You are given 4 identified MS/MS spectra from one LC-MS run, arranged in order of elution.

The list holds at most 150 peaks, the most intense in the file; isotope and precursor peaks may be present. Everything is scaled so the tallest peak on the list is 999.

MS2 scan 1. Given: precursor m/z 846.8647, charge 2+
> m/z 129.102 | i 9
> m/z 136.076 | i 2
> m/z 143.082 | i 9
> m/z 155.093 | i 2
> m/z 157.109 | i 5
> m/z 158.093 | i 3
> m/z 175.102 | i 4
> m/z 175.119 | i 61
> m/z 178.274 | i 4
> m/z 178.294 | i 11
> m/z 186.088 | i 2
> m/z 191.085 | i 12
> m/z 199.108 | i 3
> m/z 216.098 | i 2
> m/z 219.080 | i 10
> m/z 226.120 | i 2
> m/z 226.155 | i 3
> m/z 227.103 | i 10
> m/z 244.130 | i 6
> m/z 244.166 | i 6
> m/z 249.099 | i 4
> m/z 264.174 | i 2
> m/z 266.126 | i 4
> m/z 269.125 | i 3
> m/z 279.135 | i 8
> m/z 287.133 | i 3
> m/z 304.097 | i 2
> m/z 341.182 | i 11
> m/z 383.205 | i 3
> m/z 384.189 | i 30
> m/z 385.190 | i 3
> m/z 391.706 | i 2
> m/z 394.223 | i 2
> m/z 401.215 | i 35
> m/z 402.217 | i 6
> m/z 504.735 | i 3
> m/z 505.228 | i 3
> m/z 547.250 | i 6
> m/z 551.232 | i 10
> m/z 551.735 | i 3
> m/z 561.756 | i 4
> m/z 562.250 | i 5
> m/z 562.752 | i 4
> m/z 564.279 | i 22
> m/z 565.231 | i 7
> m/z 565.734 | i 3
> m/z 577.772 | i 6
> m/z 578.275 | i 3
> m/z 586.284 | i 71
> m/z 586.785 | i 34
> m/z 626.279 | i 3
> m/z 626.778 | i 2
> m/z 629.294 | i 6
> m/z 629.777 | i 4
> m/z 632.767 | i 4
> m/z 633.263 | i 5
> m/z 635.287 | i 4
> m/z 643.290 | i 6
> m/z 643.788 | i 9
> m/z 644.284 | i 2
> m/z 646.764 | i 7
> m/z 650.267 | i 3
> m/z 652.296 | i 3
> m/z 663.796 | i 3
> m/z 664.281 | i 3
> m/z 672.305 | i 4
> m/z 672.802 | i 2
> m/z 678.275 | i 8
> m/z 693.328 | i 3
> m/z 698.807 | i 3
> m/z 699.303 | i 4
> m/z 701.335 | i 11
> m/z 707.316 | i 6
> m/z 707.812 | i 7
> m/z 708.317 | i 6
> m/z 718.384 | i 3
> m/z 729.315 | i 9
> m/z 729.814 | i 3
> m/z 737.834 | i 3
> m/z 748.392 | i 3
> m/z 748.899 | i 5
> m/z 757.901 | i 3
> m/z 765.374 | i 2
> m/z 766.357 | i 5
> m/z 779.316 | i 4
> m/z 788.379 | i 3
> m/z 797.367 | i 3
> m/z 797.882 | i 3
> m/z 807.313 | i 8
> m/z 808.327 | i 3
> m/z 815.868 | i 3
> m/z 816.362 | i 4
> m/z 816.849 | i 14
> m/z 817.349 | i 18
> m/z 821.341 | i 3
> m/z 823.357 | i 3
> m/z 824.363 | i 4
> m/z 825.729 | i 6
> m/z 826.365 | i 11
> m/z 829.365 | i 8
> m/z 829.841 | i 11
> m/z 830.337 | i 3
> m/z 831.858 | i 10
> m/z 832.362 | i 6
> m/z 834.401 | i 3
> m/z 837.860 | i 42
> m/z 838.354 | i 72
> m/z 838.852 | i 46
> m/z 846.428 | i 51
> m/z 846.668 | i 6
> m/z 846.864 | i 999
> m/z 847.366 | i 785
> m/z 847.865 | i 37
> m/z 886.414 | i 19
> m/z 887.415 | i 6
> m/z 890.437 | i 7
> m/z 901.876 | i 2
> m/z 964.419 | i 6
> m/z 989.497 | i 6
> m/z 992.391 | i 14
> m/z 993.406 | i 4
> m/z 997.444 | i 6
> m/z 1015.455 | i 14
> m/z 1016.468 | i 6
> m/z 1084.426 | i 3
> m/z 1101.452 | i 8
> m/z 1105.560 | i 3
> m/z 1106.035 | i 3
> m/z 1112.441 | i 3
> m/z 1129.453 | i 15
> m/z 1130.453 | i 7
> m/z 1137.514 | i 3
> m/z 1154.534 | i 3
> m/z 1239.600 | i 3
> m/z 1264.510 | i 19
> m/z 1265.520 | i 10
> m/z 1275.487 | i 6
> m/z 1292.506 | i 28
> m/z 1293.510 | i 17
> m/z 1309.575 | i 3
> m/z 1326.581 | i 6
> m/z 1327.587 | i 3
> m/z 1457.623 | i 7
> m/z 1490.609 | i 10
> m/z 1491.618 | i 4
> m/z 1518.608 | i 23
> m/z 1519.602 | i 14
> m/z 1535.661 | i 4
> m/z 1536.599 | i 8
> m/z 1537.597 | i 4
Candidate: SMMGDREGQHYPER, 0.99
Protein: Scaffold attachment factor B1 (Safb, D3YXK2)
Order not shown by the fragments: S1-M2, G4-D5, G8-Q9, P12-E13
Peaks accounted for: 136.08 = Imm-Y; 157.11 = y1-H2O; 158.09 = y1-NH3; 175.12 = y1; 186.09 = int GQ; 191.09 = a2; 199.11 = int PE-CO; 219.08 = b2; 227.10 = int PE; 266.13 = int QH; 287.13 = y2-NH3; 304.10 = int MGD; 383.21 = y3-H2O; 384.19 = y3-NH3; 385.19 = y3-NH3 iso1; 401.22 = y3; 402.22 = y3 iso1; 547.25 = y4-NH3; 564.28 = y4; 565.23 = b10++; 565.73 = b10++ iso1; 577.77 = y9-NH3++; 578.28 = y9-NH3++ iso1; 586.28 = y9++; 586.79 = y9++ iso1; 635.29 = y10-NH3++; 646.76 = b11++; 663.80 = y11-NH3++; 672.31 = y11++; 672.80 = y11++ iso1; 678.28 = b6; 701.34 = y5; 729.32 = y12-NH3++; 729.81 = y12-NH3++ iso1; 737.83 = y12++; 779.32 = a7; 807.31 = b7; 837.86 = parent-H2O++; 838.35 = parent-NH3++; 838.85 = parent-NH3++ iso1; 846.86 = parent++; 847.37 = parent++ iso1; 847.87 = parent++ iso2; 886.41 = y7; 887.42 = y7 iso1; 992.39 = b9; 997.44 = y8-H2O; 1015.46 = y8; 1101.45 = a10; 1129.45 = b10; 1130.45 = b10 iso1; 1154.53 = y9-NH3; 1275.49 = b11-NH3; 1292.51 = b11; 1293.51 = b11 iso1; 1326.58 = y11-NH3; 1327.59 = y11-NH3 iso1; 1457.62 = y12-NH3; 1490.61 = a13; 1491.62 = a13 iso1; 1518.61 = b13; 1519.60 = b13 iso1

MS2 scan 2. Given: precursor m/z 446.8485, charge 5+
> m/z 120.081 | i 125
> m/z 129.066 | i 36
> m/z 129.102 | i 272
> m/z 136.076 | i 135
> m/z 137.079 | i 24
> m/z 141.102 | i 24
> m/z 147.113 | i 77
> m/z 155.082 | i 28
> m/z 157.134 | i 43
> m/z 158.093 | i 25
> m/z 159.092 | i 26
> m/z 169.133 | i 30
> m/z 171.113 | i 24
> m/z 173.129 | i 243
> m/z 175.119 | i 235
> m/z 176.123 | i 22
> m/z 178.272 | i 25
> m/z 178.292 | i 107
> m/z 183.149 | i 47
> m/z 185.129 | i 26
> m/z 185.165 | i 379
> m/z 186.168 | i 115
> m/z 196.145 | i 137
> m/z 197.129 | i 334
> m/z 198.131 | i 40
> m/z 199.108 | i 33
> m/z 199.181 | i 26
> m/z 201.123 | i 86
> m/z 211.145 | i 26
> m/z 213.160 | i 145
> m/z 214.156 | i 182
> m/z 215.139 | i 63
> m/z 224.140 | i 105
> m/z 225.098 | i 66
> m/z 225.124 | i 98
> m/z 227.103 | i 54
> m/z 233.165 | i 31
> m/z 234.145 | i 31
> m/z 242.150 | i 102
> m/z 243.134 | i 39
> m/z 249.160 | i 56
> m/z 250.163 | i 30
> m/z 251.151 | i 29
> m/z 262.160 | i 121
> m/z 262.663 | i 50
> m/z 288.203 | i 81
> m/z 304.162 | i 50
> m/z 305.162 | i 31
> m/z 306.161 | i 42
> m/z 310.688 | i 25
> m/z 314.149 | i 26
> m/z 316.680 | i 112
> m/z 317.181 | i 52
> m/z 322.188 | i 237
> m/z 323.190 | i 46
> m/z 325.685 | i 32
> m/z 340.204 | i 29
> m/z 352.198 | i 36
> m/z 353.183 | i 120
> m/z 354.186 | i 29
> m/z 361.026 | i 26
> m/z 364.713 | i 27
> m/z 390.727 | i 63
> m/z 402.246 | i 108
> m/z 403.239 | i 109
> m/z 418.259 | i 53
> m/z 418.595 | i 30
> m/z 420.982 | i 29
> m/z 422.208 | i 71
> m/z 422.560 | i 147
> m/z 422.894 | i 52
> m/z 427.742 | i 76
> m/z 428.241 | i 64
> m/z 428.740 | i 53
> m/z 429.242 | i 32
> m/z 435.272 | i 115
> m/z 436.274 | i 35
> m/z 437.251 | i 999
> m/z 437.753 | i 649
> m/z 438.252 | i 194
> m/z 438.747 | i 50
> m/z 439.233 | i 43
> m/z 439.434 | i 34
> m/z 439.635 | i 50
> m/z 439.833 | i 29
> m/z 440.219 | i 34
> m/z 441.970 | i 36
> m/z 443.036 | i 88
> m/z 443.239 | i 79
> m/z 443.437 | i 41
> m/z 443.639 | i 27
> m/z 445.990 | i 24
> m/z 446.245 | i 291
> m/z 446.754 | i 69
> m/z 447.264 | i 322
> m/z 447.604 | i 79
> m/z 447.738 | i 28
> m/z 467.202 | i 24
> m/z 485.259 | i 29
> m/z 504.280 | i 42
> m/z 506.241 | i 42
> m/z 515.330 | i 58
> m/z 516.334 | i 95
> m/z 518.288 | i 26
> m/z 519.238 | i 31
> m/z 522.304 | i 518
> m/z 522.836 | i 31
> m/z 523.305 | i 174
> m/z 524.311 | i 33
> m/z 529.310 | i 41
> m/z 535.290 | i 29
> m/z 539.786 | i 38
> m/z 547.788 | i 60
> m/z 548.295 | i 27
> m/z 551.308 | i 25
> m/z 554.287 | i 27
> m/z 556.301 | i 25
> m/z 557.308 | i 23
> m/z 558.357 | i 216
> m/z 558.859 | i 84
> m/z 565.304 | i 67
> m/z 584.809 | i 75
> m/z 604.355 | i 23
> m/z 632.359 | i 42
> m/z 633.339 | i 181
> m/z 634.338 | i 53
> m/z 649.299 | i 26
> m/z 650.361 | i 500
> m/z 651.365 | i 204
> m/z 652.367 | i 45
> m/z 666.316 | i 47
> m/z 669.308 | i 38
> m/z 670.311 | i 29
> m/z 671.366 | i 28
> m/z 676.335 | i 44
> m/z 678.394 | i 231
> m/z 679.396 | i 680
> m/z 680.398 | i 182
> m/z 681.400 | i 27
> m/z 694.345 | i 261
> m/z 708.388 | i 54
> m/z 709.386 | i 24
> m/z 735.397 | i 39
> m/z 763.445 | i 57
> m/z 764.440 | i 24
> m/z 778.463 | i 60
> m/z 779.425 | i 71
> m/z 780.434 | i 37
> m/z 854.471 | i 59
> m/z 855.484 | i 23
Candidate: HKWVPLQIDMKPEVPREK, 0.90
Protein: La-related protein 1 (Larp1, Q6ZQ58)
Order not shown by the fragments: H1-V4, P5-L6, I8-K11, P12-V14, P15-E17
Peaks accounted for: 129.10 = y1-H2O; 147.11 = y1; 159.09 = Imm-W; 427.74 = y7++; 428.24 = y7++ iso1; 428.74 = y7++ iso2; 429.24 = y7++ iso3; 529.31 = y4; 551.31 = b4; 671.37 = y11++; 735.40 = y12++; 854.47 = y7

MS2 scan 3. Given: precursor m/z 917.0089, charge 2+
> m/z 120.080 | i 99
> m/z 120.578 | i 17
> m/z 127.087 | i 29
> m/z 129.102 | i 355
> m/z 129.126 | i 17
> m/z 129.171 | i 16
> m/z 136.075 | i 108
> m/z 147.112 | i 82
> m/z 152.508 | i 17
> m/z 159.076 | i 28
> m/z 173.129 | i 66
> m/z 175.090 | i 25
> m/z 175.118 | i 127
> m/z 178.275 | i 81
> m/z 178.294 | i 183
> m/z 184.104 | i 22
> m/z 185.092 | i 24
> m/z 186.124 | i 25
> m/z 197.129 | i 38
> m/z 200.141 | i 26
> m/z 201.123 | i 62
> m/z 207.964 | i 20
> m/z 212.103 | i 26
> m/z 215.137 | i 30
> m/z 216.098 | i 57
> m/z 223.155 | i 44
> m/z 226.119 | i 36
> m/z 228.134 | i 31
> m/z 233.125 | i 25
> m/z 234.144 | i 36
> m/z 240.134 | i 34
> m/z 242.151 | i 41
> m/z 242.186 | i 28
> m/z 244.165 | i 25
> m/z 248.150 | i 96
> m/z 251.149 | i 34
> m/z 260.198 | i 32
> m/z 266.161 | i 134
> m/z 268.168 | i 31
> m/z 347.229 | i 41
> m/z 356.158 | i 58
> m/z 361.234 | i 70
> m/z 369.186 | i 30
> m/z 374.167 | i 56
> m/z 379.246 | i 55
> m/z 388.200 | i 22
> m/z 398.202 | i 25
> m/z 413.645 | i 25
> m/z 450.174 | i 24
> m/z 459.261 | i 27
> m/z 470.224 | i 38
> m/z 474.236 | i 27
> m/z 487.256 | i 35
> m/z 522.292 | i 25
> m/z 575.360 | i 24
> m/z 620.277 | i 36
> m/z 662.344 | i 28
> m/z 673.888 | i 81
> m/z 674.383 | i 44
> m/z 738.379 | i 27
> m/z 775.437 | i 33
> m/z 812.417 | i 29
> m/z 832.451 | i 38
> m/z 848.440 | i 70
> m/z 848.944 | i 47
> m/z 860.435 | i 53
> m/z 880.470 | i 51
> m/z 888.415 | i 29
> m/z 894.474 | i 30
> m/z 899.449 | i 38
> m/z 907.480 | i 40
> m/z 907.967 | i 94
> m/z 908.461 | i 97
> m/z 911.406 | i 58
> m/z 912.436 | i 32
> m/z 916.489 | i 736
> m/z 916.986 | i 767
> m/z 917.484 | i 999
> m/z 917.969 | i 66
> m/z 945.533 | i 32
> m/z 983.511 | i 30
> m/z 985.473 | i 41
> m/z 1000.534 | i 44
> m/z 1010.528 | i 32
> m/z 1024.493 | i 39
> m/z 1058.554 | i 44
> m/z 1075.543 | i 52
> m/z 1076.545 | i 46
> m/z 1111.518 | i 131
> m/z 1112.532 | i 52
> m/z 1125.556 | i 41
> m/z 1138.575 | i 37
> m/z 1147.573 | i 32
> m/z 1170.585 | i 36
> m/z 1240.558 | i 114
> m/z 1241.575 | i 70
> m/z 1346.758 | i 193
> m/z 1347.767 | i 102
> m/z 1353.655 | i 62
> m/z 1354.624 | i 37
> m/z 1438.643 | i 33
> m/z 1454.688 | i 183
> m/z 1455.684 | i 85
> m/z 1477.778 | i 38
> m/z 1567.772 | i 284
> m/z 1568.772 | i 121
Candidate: SATNLPQLKELYQLSK, 0.90
Protein: DNA ligase 3 (Lig3, P97386)
Order not shown by the fragments: S1-A2, T3-N4, P6-K9, E10-Q13
Peaks accounted for: 129.10 = y1-H2O; 136.08 = Imm-Y; 147.11 = y1; 159.08 = b2; 234.14 = y2; 347.23 = y3; 356.16 = b4-H2O; 374.17 = b4; 470.22 = b5-NH3; 487.26 = b5; 673.89 = y11++; 674.38 = y11++ iso1; 880.47 = y7; 1346.76 = y11; 1347.77 = y11 iso1

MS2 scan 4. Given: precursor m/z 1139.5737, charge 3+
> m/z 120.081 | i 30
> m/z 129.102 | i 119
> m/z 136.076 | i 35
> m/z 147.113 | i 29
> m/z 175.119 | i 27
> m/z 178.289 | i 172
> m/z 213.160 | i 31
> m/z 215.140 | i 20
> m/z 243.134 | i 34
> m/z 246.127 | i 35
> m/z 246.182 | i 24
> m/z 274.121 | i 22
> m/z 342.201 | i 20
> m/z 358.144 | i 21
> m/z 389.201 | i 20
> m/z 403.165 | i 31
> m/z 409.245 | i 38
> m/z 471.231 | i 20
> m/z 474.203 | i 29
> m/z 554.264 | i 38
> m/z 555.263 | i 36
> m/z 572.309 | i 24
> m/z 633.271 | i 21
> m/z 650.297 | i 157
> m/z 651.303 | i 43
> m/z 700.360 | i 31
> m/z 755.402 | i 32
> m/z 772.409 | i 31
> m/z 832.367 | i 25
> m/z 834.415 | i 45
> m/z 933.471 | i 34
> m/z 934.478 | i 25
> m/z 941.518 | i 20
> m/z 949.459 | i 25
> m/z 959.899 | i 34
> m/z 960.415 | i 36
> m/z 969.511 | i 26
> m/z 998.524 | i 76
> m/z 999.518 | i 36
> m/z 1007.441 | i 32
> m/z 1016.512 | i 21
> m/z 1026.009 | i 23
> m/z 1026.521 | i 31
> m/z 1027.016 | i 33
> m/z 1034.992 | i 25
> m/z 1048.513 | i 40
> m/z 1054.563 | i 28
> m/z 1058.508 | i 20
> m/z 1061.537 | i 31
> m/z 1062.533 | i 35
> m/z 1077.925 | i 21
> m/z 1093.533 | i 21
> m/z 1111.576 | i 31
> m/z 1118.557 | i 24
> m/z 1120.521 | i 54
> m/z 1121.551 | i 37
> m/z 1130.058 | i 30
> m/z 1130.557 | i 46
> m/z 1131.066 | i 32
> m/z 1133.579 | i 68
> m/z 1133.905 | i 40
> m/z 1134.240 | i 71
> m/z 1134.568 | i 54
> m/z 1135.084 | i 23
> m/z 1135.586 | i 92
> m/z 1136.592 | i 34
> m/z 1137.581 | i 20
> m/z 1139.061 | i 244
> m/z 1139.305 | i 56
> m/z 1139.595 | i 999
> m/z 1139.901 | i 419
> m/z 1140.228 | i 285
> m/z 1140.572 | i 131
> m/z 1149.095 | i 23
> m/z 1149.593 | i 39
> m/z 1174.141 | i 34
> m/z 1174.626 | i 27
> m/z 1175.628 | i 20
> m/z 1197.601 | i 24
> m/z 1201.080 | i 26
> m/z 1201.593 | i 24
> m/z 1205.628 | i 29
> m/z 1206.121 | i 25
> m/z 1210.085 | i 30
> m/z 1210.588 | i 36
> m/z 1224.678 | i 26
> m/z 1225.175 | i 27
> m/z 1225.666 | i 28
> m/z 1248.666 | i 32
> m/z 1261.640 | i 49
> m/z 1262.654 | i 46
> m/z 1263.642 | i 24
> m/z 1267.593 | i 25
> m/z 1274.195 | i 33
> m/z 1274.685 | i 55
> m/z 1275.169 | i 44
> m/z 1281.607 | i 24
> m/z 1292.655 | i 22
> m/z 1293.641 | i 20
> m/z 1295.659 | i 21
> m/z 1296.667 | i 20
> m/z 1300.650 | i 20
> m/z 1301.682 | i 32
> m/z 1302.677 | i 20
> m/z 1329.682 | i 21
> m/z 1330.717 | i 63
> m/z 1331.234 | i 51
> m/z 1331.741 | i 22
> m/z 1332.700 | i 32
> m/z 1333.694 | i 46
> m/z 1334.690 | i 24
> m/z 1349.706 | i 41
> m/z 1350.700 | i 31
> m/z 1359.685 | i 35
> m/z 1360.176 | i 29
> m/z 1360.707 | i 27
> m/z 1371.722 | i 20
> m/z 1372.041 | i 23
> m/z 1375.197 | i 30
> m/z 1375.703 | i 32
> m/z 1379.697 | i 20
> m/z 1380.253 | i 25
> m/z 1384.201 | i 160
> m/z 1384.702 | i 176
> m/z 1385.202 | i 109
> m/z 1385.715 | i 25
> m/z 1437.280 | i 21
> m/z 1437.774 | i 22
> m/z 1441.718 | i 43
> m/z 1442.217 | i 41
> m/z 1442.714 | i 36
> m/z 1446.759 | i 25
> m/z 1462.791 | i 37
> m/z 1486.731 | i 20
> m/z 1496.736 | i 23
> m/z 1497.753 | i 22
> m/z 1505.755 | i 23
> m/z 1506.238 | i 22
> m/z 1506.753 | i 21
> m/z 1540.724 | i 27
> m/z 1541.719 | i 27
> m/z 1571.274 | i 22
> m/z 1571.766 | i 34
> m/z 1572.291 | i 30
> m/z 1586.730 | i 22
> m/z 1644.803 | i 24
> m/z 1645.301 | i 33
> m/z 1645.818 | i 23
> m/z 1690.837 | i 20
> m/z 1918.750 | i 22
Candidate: KFMQDPMEIFVDDETKLTLHGLQQYYVK, 0.99
Protein: Spliceosome RNA helicase Ddx39b (Ddx39b, Q9Z1N5)
Order not shown by the fragments: P6-E8, D12-K16, L22-Q23
Peaks accounted for: 120.08 = Imm-F; 129.10 = y1-H2O; 136.08 = Imm-Y; 147.11 = y1; 215.14 = int LT; 243.13 = int EI; 246.18 = y2; 358.14 = int PME; 389.20 = b3-H2O; 409.25 = y3; 554.26 = int QYYV; 572.31 = y4; 633.27 = b5-NH3; 650.30 = b5; 651.30 = b5 iso1; 700.36 = y5; 941.52 = y7; 998.52 = y8; 1007.44 = b8; 1026.01 = y17++; 1118.56 = y9-NH3; 1120.52 = b9; 1133.58 = parent-H2O+++; 1133.91 = parent-H2O+++ iso1; 1134.24 = parent-H2O+++ iso2; 1134.57 = parent-H2O+++ iso3; 1135.59 = y9; 1136.59 = y9 iso1; 1149.10 = y19++; 1149.59 = y19++ iso1; 1201.08 = b20-H2O++; 1205.63 = y20++; 1206.12 = y20++ iso1; 1210.09 = b20++; 1210.59 = b20++ iso1; 1248.67 = y10; 1261.64 = y21-NH3++; 1267.59 = b10; 1332.70 = y11-NH3; 1333.69 = y11-NH3 iso1; 1334.69 = y11-NH3 iso2; 1349.71 = y11; 1350.70 = y11 iso1; 1375.20 = y23-H2O++; 1375.70 = y23-H2O++ iso1; 1384.20 = y23++; 1384.70 = y23++ iso1; 1385.20 = y23++ iso2; 1385.72 = y23++ iso3; 1441.72 = y24++; 1442.22 = y24++ iso1; 1442.71 = y24++ iso2; 1462.79 = y12; 1496.74 = y25-H2O++; 1505.76 = y25++; 1571.27 = y26++; 1571.77 = y26++ iso1; 1644.80 = y27++; 1645.30 = y27++ iso1

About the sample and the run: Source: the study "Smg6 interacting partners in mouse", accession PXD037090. This one is from Mus musculus. Conditions of this sample: material: chromatoid body from testis; genotype: control (Smg6 floxed, Ngn3-Cre negative); extract: DDX4 immunoprecipitation (chromatoid body isolation). Proteins were subjected to digestion with trypsin. MS2 spectra: HCD, acquired on LTQ Orbitrap Elite.